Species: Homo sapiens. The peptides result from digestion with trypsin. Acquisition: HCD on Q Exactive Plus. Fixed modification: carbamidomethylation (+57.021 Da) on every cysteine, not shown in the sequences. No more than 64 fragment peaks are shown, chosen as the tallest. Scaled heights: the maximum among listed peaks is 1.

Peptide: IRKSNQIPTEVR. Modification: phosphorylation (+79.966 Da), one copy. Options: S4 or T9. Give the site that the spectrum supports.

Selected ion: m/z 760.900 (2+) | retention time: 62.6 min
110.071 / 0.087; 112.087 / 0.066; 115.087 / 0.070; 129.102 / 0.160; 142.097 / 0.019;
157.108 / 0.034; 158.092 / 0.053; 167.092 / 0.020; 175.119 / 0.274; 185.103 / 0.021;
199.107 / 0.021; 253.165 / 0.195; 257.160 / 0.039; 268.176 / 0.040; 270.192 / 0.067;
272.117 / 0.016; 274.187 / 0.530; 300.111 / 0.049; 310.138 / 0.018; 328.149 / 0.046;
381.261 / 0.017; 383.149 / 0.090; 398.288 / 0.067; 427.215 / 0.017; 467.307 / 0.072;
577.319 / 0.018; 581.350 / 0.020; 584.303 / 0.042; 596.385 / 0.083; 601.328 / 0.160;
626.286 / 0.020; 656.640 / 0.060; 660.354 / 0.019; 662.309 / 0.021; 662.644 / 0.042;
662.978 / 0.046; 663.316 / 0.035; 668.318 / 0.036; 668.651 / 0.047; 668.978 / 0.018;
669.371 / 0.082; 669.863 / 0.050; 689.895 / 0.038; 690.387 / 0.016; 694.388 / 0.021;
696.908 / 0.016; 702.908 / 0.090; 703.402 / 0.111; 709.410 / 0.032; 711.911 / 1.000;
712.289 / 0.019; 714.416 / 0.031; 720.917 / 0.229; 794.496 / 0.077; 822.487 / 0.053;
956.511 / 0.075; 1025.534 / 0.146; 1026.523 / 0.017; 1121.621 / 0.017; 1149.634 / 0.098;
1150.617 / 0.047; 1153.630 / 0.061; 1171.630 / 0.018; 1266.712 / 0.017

The site of modification is S4; the peptide is IRKS(+79.97)NQIPTEVR. On the basis of y5 at 601.328, y6 at 714.416 and y8 at 956.511, the site that fits is S4, not T9.

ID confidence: firm
What each peak is:
parent-H3PO4++ 711.91
y2 274.19
y1 175.12
b2-NH3 253.17
y5 601.33
y9-H3PO4 1025.53
b10-H3PO4 1149.63
y8 956.51
b4-H3PO4 467.31
b3 398.29
b2 270.19
R-NH3 immonium 112.09
y10-H3PO4 1153.63
y1-NH3 158.09
b7-H3PO4 822.49
int(PTE) 328.15
y5-NH3 584.30
y2-NH3 257.16
y1-H2O 157.11
b6-H3PO4 709.41
y6 714.42
b5-NH3 662.31
int(PT) 199.11
b5-H3PO4 581.35
y10-H3PO4++ 577.32
int(PTE-H2O) 310.14
b3-NH3 381.26
int(PTEV) 427.22